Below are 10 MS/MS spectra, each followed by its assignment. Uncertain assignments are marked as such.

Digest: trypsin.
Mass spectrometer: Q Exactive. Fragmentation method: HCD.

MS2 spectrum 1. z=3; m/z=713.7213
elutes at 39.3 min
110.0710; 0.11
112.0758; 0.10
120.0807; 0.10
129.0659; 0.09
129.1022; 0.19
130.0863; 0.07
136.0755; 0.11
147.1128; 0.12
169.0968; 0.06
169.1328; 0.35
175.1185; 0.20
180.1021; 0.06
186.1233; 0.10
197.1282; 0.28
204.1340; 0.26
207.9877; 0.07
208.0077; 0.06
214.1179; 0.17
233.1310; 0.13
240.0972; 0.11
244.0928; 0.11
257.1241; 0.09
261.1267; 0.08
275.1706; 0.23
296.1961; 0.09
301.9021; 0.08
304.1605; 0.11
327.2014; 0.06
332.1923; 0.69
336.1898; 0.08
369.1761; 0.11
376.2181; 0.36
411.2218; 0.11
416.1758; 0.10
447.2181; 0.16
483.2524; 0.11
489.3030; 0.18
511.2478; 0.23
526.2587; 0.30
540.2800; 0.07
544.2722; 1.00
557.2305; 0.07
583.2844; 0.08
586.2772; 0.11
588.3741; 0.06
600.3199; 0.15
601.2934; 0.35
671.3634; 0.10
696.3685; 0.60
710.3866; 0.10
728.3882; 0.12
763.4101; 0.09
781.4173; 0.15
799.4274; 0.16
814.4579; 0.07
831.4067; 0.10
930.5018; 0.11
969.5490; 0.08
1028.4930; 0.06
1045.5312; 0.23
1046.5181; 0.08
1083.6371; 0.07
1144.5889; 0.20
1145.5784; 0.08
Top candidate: none found

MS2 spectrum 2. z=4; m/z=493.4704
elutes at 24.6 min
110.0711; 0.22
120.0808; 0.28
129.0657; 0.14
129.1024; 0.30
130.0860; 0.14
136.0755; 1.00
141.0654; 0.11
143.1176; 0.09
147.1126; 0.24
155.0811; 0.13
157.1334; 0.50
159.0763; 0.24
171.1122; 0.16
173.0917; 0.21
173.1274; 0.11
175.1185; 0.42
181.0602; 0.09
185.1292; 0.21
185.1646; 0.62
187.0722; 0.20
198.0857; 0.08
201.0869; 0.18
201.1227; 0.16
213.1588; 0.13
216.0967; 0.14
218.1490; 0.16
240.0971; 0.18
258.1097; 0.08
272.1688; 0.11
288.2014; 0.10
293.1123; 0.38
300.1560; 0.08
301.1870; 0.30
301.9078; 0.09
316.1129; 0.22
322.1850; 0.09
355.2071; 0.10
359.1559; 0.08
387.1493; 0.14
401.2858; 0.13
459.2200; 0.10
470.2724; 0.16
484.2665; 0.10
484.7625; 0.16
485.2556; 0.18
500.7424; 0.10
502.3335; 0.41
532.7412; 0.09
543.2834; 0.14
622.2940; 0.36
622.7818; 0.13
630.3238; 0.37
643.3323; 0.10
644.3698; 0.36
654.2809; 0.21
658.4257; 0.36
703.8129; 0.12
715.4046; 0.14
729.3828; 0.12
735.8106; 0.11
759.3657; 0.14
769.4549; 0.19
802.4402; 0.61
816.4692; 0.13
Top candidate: AEDAIYGGEM[Oxidation]SAHHYFR as its M+1 isotope (99%)
Fragment assignments:
136.0755: imm. Y
175.1185: y1
120.0808: imm. F
110.0711: imm. H
316.1129: b3
173.0917: a2
654.2809: y11^2
201.0869: b2
485.2556: y3
759.3657: y5
387.1493: b4
703.8129: y12-CH4SO^2
735.8106: y12^2
500.7424: y8-CH4SO^2
459.2200: y7^2
532.7412: y8^2
322.1850: y2
359.1559: a4
300.1560: int. DAI

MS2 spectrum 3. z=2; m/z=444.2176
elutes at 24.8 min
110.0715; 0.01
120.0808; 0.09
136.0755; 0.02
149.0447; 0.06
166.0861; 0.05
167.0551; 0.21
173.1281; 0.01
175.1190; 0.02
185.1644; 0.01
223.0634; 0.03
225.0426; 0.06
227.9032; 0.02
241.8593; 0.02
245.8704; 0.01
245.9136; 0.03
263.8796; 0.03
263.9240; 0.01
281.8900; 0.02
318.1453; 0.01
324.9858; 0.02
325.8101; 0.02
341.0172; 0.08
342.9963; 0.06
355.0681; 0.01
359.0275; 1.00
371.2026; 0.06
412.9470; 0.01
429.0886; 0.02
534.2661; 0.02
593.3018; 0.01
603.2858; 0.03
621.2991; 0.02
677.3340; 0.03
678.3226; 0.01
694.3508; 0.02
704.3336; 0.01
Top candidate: RVDYSTF (70%) or something else (30%)
Fragment assignments:
120.0808: imm. F
371.2026: b3
166.0861: y1
603.2858: b5-H2O
534.2661: b4
621.2991: b5
136.0755: imm. Y
593.3018: a5
704.3336: b6-H2O

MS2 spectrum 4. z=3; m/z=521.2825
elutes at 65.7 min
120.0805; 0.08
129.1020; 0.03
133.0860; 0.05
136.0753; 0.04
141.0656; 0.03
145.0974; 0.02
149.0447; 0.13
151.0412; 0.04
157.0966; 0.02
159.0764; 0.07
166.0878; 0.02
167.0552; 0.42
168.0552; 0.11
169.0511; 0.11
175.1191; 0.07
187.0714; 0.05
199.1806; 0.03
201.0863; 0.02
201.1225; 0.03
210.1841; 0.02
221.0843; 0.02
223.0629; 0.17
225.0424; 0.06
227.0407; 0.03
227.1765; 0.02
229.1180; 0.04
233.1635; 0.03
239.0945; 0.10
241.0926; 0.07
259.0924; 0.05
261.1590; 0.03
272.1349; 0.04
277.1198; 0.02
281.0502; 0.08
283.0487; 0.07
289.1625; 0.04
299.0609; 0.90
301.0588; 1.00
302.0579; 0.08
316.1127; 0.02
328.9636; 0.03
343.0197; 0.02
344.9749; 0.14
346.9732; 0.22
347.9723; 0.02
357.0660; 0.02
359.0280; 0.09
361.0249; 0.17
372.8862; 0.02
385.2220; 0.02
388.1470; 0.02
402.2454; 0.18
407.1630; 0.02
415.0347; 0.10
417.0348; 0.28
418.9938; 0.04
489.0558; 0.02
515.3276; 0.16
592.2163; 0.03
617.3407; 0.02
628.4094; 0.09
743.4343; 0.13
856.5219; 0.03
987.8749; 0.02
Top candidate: GEEEFLLDLLINR as its M+1 isotope (99%)
Fragment assignments:
402.2454: y3
515.3276: y4
743.4343: y6
628.4094: y5
120.0805: imm. F
159.0764: a2
175.1191: y1
187.0714: b2
289.1625: y2
272.1349: y2-NH3
856.5219: y7
592.2163: b5
316.1127: b3
385.2220: y3-NH3

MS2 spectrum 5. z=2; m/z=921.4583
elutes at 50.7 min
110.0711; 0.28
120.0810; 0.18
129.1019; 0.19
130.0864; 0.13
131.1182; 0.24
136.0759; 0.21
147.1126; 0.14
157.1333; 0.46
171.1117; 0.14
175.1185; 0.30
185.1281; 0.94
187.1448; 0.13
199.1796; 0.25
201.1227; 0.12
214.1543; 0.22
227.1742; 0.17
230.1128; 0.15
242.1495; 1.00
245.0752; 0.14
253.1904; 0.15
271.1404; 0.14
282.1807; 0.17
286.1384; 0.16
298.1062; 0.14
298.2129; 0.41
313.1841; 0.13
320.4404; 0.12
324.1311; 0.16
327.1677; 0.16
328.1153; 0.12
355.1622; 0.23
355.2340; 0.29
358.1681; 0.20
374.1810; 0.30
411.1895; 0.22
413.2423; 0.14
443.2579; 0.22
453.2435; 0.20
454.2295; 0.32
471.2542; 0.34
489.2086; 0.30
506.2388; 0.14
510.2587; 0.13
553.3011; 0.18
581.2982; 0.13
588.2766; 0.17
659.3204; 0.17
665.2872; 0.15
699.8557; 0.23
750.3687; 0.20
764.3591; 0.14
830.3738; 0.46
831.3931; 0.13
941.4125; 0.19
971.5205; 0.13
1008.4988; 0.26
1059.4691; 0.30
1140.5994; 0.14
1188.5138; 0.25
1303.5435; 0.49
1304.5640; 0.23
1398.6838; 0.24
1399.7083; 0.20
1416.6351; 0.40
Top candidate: ALLQLDETQGNAVDHAF (99%)
Fragment assignments:
185.1281: b2
1303.5435: y12
157.1333: a2
830.3738: y8
298.2129: b3
1416.6351: y13
374.1810: y3
1059.4691: y10
489.2086: y4
355.2340: int. LLQ
110.0711: imm. H
1188.5138: y11
941.4125: y9-NH3
120.0810: imm. F
659.3204: y6
588.2766: y5
324.1311: int. DHA
286.1384: int. AVD

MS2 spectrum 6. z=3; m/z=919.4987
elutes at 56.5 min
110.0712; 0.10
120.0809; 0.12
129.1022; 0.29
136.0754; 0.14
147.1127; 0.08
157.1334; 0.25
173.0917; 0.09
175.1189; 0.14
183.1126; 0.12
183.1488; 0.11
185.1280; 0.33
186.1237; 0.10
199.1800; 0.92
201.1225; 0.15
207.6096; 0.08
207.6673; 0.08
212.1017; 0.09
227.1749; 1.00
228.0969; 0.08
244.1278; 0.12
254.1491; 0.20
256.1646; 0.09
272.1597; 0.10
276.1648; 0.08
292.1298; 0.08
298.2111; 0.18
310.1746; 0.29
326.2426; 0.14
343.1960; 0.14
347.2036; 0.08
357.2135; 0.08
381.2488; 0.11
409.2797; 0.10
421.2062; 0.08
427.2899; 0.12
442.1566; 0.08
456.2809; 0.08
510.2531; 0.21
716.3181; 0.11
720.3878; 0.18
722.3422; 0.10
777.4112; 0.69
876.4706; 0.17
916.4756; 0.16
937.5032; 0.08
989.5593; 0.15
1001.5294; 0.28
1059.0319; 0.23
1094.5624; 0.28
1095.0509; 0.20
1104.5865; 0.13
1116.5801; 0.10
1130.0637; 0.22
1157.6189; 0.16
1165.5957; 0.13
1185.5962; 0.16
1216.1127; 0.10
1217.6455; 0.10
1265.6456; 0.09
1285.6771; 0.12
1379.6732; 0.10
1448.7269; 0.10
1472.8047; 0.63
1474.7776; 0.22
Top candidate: LIVTAAAN[Deamidated]GATDGKPSALDLVGPIAEYK (98%)
Fragment assignments:
227.1749: b2
199.1800: a2
777.4112: y7
1472.8047: y14
185.1280: int. AL
310.1746: y2
129.1022: y1-H2O
1094.5624: y22^2
1001.5294: y20^2
157.1334: int. AL-CO
1059.0319: y21^2
1130.0637: y23^2
510.2531: y4
254.1491: int. VGP
720.3878: y6
876.4706: y8
201.1225: int. VT
989.5593: y9
136.0754: imm. Y
343.1960: int. VTAA
326.2426: b3
1165.5957: y24^2
1104.5865: y10
427.2899: b4
244.1278: int. TAA
183.1126: int. VT-H2O
409.2797: b4-H2O
186.1237: int. GK
1216.1127: y25^2
272.1597: int. VTA
1265.6456: y26^2
173.0917: int. TA
147.1127: y1
937.5032: y18^2
421.2062: y3-H2O

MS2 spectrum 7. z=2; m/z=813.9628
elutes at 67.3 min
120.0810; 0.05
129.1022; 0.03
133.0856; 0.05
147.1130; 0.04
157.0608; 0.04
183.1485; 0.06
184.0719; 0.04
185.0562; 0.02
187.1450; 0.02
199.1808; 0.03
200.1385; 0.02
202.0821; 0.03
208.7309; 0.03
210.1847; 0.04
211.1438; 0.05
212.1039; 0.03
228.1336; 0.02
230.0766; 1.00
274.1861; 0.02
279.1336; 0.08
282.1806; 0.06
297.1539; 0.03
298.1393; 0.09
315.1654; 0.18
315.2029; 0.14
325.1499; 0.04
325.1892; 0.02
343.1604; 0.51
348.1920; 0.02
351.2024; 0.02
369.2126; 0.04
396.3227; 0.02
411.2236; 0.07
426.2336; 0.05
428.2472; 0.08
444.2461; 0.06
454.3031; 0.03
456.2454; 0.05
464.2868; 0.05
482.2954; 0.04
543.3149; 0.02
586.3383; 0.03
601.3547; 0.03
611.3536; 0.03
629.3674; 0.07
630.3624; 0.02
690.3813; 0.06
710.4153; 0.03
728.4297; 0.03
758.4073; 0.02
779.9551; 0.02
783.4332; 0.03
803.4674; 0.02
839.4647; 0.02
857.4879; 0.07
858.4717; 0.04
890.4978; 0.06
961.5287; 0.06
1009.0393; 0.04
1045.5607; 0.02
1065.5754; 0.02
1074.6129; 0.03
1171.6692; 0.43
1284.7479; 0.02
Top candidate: NN[Deamidated]LLPLASIFVEPAK (55%) or N[Deamidated]NLLPLASIFVEPAK (40%)
Too few site-determining ions to place the modification firmly.
Fragment assignments for the leading candidate:
230.0766: b2
343.1604: b3
1171.6692: y11
315.1654: a3
315.2029: y3
298.1393: int. EPA
428.2472: a4
629.3674: int. PLASIF
282.1806: int. PLA
690.3813: y6
961.5287: y9
183.1485: int. LP-CO
890.4978: y8
444.2461: y4
211.1438: int. LP
456.2454: b4
426.2336: y4-H2O
120.0810: imm. F
369.2126: int. PLAS
325.1499: b3-H2O
147.1130: y1
482.2954: int. PLASI
202.0821: a2
586.3383: y11^2
1074.6129: y10
129.1022: y1-H2O
543.3149: y5
803.4674: y7
1284.7479: y12
200.1385: y2-H2O
348.1920: int. SIF

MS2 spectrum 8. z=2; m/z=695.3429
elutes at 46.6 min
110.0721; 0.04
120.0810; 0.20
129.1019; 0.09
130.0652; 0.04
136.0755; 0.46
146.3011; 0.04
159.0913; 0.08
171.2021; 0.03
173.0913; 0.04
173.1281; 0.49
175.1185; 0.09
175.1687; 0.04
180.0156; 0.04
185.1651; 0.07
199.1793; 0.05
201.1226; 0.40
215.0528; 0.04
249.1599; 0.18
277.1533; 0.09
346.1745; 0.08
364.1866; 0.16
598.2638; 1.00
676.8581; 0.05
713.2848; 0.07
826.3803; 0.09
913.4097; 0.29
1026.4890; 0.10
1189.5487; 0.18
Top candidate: TVYLSLDP[Oxidation]YM[Oxidation]R (75%) or something else (25%)
Fragment assignments:
598.2638: y4
173.1281: a2
136.0755: imm. Y
201.1226: b2
913.4097: y7
249.1599: int. YL-CO
1189.5487: y9
364.1866: b3
1026.4890: y8
277.1533: int. YL
826.3803: y6
175.1185: y1
346.1745: b3-H2O
713.2848: y5

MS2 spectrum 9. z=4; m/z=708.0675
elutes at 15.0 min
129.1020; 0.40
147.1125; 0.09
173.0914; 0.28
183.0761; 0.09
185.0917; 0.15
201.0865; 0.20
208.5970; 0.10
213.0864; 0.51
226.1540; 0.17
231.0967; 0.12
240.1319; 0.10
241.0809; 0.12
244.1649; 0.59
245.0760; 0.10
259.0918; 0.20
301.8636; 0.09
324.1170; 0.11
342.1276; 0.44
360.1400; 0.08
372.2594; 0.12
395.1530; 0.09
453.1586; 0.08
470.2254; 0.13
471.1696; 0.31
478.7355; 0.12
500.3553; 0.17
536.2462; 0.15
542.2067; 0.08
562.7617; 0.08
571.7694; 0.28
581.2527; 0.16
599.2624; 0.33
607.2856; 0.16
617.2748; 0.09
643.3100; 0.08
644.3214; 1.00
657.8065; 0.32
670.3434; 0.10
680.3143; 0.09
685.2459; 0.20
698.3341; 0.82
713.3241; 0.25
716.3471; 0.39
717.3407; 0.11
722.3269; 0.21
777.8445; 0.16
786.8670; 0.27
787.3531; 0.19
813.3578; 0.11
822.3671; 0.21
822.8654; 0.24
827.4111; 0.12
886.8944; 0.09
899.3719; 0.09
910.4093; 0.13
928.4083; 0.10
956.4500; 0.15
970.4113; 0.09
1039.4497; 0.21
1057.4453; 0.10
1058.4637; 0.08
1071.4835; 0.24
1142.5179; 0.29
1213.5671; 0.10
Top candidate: ETEKEVPDEEAEETAADED[Dehydrated]DDKKPK (30%) or ETEKEVPDEEAEETAADEDD[Dehydrated]DKKPK (30%) or ETEKEVPDEEAEETAADEDDD[Dehydrated]KKPK (30%)
Too few site-determining ions to place the modification firmly.
Fragment assignments for the leading candidate:
698.3341: b6-H2O
244.1649: y2
213.0864: b2-H2O
342.1276: b3-H2O
129.1020: y1-H2O
716.3471: b6
599.2624: b5-H2O
657.8065: y12^2
471.1696: int. PDEE
1142.5179: y10
571.7694: y10^2
173.0914: int. TA
786.8670: y14^2
713.3241: y13-H2O^2
1071.4835: y9
822.8654: y15^2+i
822.3671: y15^2
722.3269: y13^2
1039.4497: b9-H2O
259.0918: int. EE
201.0865: int. EA
500.3553: y4
226.1540: y2-H2O
777.8445: y14-H2O^2
607.2856: y11^2
956.4500: y8
536.2462: y9^2
470.2254: b4-H2O
910.4093: b8-H2O
231.0967: b2
478.7355: y8^2
827.4111: y7
372.2594: y3
241.0809: int. EE-H2O
813.3578: y15-H2O^2
1057.4453: y19^2
1213.5671: y11
245.0760: int. DE
928.4083: b8
147.1125: y1
886.8944: y16^2
617.2748: b5
183.0761: int. EA-H2O
562.7617: y10-H2O^2
542.2067: int. PDEEA
360.1400: b3

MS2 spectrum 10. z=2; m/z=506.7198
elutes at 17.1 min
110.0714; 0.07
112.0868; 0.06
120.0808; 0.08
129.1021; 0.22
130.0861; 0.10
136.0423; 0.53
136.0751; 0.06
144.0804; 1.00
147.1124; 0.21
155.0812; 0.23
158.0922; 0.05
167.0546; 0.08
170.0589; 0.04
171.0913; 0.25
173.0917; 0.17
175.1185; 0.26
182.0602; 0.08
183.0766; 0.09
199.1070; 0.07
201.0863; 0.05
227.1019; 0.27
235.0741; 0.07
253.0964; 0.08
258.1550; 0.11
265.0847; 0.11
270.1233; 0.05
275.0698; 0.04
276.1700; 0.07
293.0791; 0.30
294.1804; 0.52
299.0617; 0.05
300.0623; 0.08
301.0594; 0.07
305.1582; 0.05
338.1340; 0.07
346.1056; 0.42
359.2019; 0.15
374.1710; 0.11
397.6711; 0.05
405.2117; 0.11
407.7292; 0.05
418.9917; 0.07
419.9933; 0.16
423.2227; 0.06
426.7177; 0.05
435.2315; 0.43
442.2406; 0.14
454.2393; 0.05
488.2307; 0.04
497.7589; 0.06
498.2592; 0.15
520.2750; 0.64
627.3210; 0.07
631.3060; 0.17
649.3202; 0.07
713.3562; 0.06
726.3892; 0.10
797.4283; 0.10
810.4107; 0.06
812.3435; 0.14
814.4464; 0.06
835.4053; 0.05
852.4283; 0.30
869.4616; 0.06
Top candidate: EAM[Dioxidation]EPEFK (90%)
Fragment assignments:
520.2750: y4
294.1804: y2
346.1056: b3-H2O
129.1021: y1-H2O
147.1124: y1
631.3060: y5-H2O
173.0917: a2
812.3435: y6
405.2117: y3-H2O
374.1710: int. PEF
130.0861: y1-NH3
183.0766: b2-H2O
120.0808: imm. F
276.1700: y2-H2O
649.3202: y5
423.2227: y3
201.0863: b2
397.6711: y6-H2O^2